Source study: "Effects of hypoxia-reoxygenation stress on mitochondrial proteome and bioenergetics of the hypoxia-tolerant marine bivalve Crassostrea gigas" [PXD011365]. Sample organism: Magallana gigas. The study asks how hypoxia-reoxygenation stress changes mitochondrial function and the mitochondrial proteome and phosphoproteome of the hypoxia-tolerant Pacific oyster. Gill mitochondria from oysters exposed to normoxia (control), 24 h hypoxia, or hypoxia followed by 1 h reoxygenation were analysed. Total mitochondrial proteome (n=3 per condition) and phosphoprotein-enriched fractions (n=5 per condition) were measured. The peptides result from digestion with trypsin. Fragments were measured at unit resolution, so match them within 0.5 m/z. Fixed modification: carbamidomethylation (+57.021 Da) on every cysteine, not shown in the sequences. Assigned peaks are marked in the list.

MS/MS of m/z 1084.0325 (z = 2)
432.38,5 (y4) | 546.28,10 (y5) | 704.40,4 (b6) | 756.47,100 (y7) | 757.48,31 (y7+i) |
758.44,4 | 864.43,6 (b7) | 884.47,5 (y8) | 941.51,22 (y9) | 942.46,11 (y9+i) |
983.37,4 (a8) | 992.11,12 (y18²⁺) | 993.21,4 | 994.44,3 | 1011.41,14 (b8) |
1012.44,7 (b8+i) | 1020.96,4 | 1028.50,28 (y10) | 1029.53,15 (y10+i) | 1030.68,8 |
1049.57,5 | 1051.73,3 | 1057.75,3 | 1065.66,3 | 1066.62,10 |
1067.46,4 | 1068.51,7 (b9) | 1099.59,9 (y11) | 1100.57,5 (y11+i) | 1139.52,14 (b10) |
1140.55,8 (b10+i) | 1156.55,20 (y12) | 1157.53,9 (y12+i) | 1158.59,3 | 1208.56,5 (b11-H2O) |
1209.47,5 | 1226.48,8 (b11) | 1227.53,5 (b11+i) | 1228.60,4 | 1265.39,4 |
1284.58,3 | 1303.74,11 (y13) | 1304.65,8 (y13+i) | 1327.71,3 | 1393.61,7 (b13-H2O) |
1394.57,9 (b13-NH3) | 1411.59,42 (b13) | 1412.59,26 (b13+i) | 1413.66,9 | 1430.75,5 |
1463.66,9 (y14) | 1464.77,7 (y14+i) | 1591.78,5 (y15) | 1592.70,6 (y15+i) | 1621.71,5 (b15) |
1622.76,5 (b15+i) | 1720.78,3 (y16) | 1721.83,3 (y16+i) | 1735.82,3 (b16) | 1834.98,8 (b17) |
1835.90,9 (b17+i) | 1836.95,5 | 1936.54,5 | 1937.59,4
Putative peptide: IAYVEQCFGASGQPLNVTGR, probability 0.99
Elemental formula: C94H147N27O30S
Calculated monoisotopic mass: 2166.0528 Da
Error: -1.1 ppm
Explained intensity: 84%
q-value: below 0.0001